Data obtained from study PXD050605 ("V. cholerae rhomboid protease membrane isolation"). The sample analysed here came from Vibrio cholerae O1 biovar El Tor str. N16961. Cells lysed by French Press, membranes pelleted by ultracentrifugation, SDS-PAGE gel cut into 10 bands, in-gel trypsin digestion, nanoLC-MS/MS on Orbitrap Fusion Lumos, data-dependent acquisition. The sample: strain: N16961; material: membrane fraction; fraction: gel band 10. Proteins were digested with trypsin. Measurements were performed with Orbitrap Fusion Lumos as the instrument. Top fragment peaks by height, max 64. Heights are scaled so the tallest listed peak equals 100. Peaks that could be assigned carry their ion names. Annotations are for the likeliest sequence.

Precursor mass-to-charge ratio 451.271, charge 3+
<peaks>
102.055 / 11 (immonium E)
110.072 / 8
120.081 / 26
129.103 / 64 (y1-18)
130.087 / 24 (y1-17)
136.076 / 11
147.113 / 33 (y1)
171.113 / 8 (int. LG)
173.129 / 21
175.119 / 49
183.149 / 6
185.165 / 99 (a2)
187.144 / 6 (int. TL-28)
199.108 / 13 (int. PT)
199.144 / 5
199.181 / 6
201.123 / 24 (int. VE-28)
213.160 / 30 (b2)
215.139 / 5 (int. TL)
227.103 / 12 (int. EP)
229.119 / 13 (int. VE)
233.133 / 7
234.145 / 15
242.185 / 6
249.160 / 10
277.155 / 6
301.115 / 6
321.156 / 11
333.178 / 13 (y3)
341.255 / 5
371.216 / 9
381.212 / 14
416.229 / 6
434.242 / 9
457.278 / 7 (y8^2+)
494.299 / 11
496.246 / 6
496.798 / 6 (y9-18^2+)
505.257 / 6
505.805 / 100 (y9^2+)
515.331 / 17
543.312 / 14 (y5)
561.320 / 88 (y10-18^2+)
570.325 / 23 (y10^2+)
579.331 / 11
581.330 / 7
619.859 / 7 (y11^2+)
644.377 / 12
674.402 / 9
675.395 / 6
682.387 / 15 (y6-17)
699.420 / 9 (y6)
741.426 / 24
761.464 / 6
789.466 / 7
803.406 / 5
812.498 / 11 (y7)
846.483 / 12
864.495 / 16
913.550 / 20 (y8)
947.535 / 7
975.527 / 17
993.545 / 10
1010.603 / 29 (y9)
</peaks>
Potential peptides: {"LVEPTLRPLGEK": "confident, 99%"}
PTMs: none | Theoretical neutral mass: 1350.7871 Da | Share of listed intensity explained: 62% | Bond coverage: 9 of 11 | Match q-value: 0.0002 | Protein match: Phosphoenolpyruvate carboxylase (ppc, Q9KNT4) | Taxon: Vibrio cholerae | Observed mass: 1350.791 Da | Residues whose order the peaks leave open: P8-L9, G10-E11
Probable second peptide in the scan: LKVPENSSLFSK (3+, m/z 450.25): 234.145 = y2; 242.185 = b2; 341.255 = b3; 381.212 = y3; 494.299 = y4; 581.330 = y5